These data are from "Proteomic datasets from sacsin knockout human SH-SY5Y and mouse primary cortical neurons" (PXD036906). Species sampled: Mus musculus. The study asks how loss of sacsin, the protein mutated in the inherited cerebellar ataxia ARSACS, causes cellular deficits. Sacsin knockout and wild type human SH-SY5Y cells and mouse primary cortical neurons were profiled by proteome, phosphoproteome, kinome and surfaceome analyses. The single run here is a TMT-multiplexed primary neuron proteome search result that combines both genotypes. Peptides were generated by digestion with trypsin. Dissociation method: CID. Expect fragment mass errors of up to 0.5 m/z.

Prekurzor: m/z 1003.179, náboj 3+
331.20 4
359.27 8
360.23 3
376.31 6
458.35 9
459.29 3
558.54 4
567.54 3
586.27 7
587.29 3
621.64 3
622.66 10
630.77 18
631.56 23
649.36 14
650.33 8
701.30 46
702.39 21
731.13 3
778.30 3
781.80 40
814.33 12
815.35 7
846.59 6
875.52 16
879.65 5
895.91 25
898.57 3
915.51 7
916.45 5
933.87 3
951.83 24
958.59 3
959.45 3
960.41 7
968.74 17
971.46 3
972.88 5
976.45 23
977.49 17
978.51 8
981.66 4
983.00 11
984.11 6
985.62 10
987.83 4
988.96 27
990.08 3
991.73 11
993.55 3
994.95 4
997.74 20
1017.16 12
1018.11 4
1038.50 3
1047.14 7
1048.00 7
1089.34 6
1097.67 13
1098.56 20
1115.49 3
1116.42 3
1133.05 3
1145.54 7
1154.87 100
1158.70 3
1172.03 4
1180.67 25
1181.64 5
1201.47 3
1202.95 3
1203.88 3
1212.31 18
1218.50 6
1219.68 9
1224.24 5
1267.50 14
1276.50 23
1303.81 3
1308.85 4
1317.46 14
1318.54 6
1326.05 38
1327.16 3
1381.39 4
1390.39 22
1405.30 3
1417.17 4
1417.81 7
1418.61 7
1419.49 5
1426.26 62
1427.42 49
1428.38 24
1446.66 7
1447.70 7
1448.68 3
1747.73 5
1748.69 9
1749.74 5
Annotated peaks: y1 = 376.31; y3 = 649.36; y4 = 778.30; y6 = 976.45; y8²⁺ = 630.77; y11²⁺ = 781.80; y13²⁺ = 895.91; y16²⁺ = 1047.14; y17²⁺ = 1097.67; b3 = 586.27; b4 = 701.30; b5 = 814.33; b6 = 915.51; b9 = 1218.50; b10 = 1317.46; b11 = 1446.66; b14 = 1747.73; y6-NH3 = 959.45; b9-NH3 = 1201.47; a1 = 331.20; b1 or y1-NH3 = 359.27; b2 or b6²⁺ = 458.35; b3 13C = 587.29; y3 13C = 650.33; b4 13C = 702.39; b5 13C = 815.35; b6 13C = 916.45; y6 13C = 977.49; b10 13C = 1318.54; b11 13C = 1447.70
Putative peptide: (tmt)-EVQDITSSEVETAEQRPTESWK(tmt) - high, 99%
Formula: C123[13C]8H209N31[15N]2O47 | Monoisotopic mass: 3006.5188 Da | Intensity explained: 31% | Bonds covered: 12 of 21 | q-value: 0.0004 | Protein: Phostensin (Ppp1r18, Q8BQ30) | Position in protein: 293-314 | Measured neutral mass: 3006.515 Da | Residues whose order the peaks leave open: E1-Q3, S7-E9, T12-E14, Q15-R16, P17-T18, S20-W21